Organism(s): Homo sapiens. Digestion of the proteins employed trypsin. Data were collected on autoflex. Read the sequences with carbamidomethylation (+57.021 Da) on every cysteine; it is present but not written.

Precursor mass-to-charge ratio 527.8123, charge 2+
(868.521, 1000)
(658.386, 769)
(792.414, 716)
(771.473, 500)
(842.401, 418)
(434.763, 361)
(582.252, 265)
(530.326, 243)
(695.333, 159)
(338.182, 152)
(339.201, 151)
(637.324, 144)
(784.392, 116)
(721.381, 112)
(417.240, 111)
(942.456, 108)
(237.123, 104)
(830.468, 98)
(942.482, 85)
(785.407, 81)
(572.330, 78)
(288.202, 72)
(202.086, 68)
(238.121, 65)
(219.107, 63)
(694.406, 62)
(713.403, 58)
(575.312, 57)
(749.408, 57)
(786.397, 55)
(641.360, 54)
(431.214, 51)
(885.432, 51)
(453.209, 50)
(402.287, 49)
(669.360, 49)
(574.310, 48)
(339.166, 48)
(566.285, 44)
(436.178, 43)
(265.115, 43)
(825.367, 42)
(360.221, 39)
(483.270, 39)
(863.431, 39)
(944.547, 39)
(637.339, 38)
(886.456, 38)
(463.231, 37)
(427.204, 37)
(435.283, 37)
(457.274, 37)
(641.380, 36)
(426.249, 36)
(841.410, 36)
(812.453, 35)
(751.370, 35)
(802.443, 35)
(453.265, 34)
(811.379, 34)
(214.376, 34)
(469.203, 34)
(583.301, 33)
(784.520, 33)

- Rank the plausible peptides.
  SVPLQLELR
Match confidence: 99%

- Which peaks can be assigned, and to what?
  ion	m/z
y2	288.202
int PLQ	339.201
y3	417.240
y7-NH3++	426.249
y7++	434.763
y4	530.326
y5-NH3	641.360
y5	658.386
int PLQLEL	694.406
b7-H2O	749.408
y6	771.473
y7	868.521

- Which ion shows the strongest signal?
  The m/z 868.521 peak is y7, meaning the last 7 residues (PLQLELR), charge 1+.